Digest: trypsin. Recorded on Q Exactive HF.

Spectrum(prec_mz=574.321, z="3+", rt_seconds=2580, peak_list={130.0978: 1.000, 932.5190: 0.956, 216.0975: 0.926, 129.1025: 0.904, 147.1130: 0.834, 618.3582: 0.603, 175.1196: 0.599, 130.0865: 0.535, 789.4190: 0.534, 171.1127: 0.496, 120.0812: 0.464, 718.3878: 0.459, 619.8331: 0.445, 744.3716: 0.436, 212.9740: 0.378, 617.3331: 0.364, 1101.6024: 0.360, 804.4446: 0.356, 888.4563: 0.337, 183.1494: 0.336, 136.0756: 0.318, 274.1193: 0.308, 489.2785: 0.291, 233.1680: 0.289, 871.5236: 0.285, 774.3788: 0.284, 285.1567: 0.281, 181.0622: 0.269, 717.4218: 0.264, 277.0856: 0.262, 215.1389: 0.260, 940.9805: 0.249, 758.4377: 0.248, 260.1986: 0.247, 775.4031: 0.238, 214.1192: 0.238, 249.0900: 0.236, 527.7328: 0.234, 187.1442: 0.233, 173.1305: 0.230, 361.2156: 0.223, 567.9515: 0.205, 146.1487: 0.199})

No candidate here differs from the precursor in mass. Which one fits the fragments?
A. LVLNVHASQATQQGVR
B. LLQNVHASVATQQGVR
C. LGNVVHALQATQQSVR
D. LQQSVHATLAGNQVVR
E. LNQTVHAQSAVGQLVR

It is C, LGNVVHALQATQQSVR. Counting the matched b and y ions gives 2 for A, 2 for B, 12 for C, 2 for D and 2 for E.

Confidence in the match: very high, 99%
Annotated peaks: 171.1127 -> b(2), 175.1196 -> y(1), 285.1567 -> b(3), 361.2156 -> y(3), 489.2785 -> y(4), 617.3331 -> y(5), 619.8331 -> y(11)++, 718.3878 -> y(6), 789.4190 -> y(7), 804.4446 -> y(15)++, 932.5190 -> b(9), 1101.6024 -> y(10)